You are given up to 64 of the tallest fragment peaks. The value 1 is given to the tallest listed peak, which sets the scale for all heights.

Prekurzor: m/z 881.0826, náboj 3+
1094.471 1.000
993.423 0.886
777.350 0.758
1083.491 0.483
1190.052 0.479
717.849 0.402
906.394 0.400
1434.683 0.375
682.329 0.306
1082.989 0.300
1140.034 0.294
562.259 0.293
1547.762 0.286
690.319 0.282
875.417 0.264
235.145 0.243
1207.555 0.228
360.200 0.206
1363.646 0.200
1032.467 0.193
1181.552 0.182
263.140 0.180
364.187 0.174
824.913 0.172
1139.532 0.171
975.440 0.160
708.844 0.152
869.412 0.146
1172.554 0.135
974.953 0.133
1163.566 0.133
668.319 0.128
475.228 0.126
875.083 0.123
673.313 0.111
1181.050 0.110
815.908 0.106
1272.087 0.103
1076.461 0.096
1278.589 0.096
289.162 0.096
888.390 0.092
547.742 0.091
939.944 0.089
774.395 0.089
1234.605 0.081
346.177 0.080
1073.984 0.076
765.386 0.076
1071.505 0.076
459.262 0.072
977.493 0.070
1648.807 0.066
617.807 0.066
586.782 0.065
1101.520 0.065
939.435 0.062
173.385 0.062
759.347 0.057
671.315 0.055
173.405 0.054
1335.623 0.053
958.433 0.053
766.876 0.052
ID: VYTLTDAGRGEAEALTSESQSDAGGR 0.99
Mods: none; Monoisotopic mass: 2640.2263 Da; Mass error: -0.1 ppm; Bonds covered: 19 of 25; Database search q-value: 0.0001; Source protein: Transcriptional regulator YqjI (yqjI, A0A0D8FT50); Precursor neutral mass: 2640.226 Da; Residues the ladder does not order: V1-Y2, G8-E11, G24-R26
Peak identities:
a2	235.145
b2	263.140
y3	289.162
b3-18	346.177
y4	360.200
b3	364.187
b4-18	459.262
y5	475.228
y11^2	547.742
y6	562.259
b12^2	617.807
b13^2	682.329
y7	690.319
b14-18^2	708.844
b14^2	717.849
y8-18	759.347
b15-18^2	765.386
b15^2	774.395
y8	777.350
b16-18^2	815.908
b16^2	824.913
parent-18^3	875.083
parent-17^3	875.417
y9-18	888.390
y9	906.394
y19^2	939.435
y19^2 isotope	939.944
y20^2	974.953
y10	993.423
y21^2	1032.467
y22-18^2	1073.984
y11-18	1076.461
y22^2	1082.989
y22^2 isotope	1083.491
y11	1094.471
y23^2	1139.532
y23^2 isotope	1140.034
b11	1163.566
y24-18^2	1181.050
y24-17^2	1181.552
y24^2	1190.052
y12	1207.555
b12	1234.605
y13	1278.589
b13	1363.646
b14	1434.683
b15	1547.762
b16	1648.807

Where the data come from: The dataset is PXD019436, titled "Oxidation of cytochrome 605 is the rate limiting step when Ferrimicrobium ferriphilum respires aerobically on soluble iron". Sample origin: Ferrimicrobium acidiphilum DSM 19497. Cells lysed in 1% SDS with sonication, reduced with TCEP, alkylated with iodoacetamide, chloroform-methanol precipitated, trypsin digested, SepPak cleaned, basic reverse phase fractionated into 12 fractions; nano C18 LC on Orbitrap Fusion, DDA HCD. The sample: run type: fraction series; strain: DSM 19497; material: cells; fraction: basic reverse phase fraction 06. The proteins underwent trypsin digestion. Recorded with HCD fragmentation (instrument: Orbitrap Fusion).